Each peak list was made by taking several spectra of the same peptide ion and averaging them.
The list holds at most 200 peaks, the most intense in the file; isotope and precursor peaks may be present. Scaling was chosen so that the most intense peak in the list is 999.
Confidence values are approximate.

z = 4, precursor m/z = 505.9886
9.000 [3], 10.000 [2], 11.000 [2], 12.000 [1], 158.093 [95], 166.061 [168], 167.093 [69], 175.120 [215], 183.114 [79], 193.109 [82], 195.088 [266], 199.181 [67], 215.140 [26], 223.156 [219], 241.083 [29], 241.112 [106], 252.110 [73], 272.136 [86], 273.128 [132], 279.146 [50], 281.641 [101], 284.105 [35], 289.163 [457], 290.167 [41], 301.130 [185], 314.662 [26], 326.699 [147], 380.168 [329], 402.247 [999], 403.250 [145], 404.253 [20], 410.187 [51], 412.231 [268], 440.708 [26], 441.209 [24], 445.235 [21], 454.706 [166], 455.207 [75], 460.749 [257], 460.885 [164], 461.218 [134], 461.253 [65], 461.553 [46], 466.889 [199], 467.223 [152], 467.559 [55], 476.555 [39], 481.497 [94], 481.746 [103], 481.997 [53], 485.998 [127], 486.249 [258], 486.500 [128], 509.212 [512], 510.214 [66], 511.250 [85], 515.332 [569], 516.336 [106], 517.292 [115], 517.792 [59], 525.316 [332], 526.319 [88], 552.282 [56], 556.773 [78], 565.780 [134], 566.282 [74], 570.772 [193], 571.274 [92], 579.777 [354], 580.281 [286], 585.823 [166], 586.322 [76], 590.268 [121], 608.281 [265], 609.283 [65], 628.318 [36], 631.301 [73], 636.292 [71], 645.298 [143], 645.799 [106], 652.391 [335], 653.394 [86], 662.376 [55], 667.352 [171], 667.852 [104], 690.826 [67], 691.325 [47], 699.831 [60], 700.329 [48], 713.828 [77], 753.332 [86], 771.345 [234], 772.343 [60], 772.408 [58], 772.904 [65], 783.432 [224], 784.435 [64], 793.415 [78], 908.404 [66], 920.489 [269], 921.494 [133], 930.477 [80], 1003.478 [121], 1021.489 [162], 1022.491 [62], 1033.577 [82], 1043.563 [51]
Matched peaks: y1 +R 175.120, y3 +GG 289.163, y4 +L 402.247, y5 +L 515.332, y6 +H 652.391, y6^2 326.699, y7 +M 783.432, y8 +H 920.489, y8^2 460.749, y9 +I 1033.577, y9^2 517.292, b2 +HG 195.088, b3 +G 252.110, b4 +Q 380.168, b5 +E 509.212, b6 +V 608.281, b7 +Y 771.345, y1-NH3 158.093, y3-NH3 272.136, b6-H2O 590.268, b7-H2O 753.332, a2 167.093, a6 580.281, precursor-H3PO4^4 481.497, y3 isotope 290.167, y4 isotope 403.250, y4 2nd isotope 404.253, y8^2 isotope 461.253, precursor-H3PO4^4 isotope 481.746, precursor-H3PO4^4 2nd isotope 481.997, b5 isotope 510.214, y5 isotope 516.336, y9^2 isotope 517.792, b6 isotope 609.283, y6 isotope 653.394, b7 isotope 772.343, y7 isotope 784.435, y8 isotope 921.494
ID: HGGQEVYH(+79.97)IHMHLLGGR
How sure: near certain
Alternatives: none in contention
Elemental formula: C85H130N29O25PS
Bond coverage: 14 of 16
Organism: Escherichia coli
Stretches of unproven order: H1-G2

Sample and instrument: Biological source: Escherichia coli. Frag. method: HCD.